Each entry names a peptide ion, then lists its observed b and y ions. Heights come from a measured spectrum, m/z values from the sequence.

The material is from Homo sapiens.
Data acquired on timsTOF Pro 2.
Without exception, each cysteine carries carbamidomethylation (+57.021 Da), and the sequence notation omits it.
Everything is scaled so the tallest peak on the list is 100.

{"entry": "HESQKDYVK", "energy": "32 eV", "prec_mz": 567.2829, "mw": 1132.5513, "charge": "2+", "MZ": [246.181, 267.109, 409.245, 524.271, 652.366, 725.321, 867.457, 888.385, 987.453, 996.500], "height": [55, 100, 53, 61, 33, 38, 8, 9, 27, 11], "annotation": ["y2", "b2", "y3", "y4", "y5", "b6", "y7", "b7", "b8", "y8"]}

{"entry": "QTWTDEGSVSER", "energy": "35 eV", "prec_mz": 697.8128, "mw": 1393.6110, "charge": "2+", "MZ": [391.194, 490.262, 634.315, 763.358, 979.433, 1165.512, 1266.560], "height": [84, 71, 88, 64, 88, 80, 100], "annotation": ["y3", "y4", "y6", "y7", "y9", "y10", "y11"]}

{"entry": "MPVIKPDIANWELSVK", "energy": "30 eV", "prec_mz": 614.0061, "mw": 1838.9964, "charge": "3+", "MZ": [328.169, 333.213, 381.213, 438.235, 446.297, 447.760, 483.278, 540.299, 575.340, 636.335, 700.383, 756.925, 761.419, 781.428, 806.459, 854.985, 875.462, 946.499, 965.549, 1059.583, 1174.610, 1271.663], "height": [49, 79, 83, 56, 69, 80, 80, 55, 47, 29, 92, 37, 69, 100, 80, 15, 56, 68, 56, 15, 35, 15], "annotation": ["b3", "y3", "y6++", "y7++", "y4", "b8++", "b9++", "b10++", "y5", "y11++", "y12++", "y13++", "y6", "b7", "y14++", "y15++", "y7", "y8", "b9", "y9", "y10", "y11"]}